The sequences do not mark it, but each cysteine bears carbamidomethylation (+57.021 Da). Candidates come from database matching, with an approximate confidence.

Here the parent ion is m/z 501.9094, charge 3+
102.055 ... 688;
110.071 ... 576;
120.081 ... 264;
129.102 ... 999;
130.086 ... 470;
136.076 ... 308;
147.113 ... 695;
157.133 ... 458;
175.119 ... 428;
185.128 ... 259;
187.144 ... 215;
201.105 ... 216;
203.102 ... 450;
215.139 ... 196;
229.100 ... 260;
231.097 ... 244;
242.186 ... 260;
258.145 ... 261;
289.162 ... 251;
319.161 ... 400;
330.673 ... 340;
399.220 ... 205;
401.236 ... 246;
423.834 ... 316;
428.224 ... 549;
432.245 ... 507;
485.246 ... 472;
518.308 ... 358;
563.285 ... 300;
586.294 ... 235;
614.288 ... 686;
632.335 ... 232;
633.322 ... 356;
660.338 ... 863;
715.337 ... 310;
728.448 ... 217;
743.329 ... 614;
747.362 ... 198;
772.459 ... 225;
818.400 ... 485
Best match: RVGN[Deamidated]GEETPMIGDK
Probability: 0.90
Theoretical neutral mass: 1502.7035 Da | Matched intensity: 54% | Backbone bonds with an ion: 9 of 13 | Source protein: Peptidyl-prolyl cis-trans isomerase FKBP5 (FKBP5, Q13451) | Residues: 39-52
Peak annotations:
Imm-E	102.06
b2-17^2+	120.08
y1-18	129.10
y1-17	130.09
y1	147.11
y3	319.16
y6^2+	330.67
b4	428.22
y4	432.25
b5	485.25
y5	563.29
a6	586.29
b6	614.29
y6	660.34
a7	715.34
b7	743.33

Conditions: Organism(s): Homo sapiens. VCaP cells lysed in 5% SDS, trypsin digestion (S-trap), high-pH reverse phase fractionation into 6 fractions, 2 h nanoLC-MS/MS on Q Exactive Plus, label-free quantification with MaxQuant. Sample details: strain: VCaP; material: prostate cancer cell line. The peptides come from proteins digested with trypsin. These are HCD spectra acquired on Q Exactive Plus.